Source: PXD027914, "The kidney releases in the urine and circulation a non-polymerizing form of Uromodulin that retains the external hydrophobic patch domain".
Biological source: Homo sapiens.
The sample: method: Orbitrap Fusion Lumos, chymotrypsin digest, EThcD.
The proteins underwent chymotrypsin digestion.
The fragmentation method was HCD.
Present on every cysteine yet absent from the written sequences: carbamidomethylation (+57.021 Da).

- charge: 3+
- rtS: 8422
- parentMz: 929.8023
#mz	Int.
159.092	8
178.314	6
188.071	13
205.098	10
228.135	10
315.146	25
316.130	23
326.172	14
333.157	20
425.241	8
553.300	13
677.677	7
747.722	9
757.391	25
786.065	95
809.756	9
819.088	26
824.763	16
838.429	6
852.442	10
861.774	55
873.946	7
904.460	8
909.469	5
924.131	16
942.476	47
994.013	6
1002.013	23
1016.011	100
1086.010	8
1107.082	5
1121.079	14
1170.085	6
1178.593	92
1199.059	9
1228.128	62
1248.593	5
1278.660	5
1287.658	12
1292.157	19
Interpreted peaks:
205.10 → y1 +W
333.16 → y2 +Q
757.39 → y6
904.46 → y7 +F
1287.66 → b12
838.43 → b15^2 +MTR
873.95 → b16^2 +A
942.48 → b17^2 +H
1016.01 → b18^2 +F
1121.08 → b20^2 +PL
1178.59 → b21^2 +D
1228.13 → b22^2 +V
1292.16 → b23^2 +Q
315.15 → y2-18
316.13 → y2-17
1170.09 → b21-17^2
924.13 → prec-17^3
228.14 → internal QV
326.17 → internal PLD
425.24 → internal PLDV
553.30 → internal PLDVQ
159.09 → imm W
Ranked matches:
1. SSTAITRQVVEN(deam)MTRAHFPLDVQW [75%]
2. something unlisted [25%]